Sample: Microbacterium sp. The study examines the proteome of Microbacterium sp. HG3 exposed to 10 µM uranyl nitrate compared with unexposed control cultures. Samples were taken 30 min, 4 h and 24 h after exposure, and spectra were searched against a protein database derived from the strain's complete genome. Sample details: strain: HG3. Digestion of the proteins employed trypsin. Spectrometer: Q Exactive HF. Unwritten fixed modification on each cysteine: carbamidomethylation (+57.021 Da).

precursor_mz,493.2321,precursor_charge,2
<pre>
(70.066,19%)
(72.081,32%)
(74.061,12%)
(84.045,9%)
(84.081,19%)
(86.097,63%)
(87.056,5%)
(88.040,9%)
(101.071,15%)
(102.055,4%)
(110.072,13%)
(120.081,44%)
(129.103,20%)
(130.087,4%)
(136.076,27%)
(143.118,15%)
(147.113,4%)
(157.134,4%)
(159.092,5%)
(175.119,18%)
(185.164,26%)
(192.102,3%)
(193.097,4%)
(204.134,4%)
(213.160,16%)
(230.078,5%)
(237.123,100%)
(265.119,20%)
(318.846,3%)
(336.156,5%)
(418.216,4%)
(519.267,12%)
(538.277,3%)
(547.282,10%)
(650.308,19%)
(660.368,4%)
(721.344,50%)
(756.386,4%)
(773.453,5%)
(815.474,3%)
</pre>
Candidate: TYAMTGWR
Probability correct: 0.99
Formula: C44H64N12O12S
Calculated mass: 984.4487 Da
Precursor error: +0.9 ppm
Share of listed intensity explained: 42%
Measured neutral mass: 984.450 Da
Residues whose order the peaks leave open: T1-Y2, G6-W7
Marked peaks: 175.12 -> y(1), 418.22 -> y(3), 519.27 -> y(4), 650.31 -> y(5), 721.34 -> y(6), 265.12 -> b(2), 336.16 -> b(3), 74.06 -> a(1), 237.12 -> a(2), 136.08 -> imm(Y), 159.09 -> imm(W)